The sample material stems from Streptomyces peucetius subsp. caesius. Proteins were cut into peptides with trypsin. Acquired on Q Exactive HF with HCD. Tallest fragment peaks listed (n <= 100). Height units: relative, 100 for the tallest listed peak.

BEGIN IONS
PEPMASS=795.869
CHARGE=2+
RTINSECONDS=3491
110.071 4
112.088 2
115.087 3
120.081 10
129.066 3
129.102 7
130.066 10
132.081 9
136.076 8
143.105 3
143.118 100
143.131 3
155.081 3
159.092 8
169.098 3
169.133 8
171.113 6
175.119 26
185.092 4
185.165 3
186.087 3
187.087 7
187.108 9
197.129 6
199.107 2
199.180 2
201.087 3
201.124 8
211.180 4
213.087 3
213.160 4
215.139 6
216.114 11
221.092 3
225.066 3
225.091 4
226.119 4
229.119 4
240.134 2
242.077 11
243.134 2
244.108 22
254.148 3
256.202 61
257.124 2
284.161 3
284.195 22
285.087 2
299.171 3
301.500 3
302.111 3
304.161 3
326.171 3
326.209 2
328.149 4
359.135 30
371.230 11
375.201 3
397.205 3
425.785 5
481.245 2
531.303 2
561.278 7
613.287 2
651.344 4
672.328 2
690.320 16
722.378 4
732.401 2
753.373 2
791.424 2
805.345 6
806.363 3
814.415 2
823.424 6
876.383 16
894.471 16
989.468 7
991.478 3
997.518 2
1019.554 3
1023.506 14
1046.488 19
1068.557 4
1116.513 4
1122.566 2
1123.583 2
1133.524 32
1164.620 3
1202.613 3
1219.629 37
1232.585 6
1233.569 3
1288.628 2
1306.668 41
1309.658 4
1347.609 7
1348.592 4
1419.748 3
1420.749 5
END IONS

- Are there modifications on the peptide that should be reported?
  Negative.

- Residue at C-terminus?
  It is arginine (R).

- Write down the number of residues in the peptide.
  A total of 14 residues.

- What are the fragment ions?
  112.088 Imm-R-NH3; 159.092 Imm-W; 175.119 y1; 216.114 a2; 244.108 b2; 304.161 y2; 359.135 b3; 375.201 y3; 561.278 y4; 690.320 y5; 805.345 y6; 876.383 y7; 989.468 y8; 1046.488 y9; 1133.524 y10; 1232.585 y11; 1347.609 y12

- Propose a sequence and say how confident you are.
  {"GWDVSGLADEWAER": "99%"}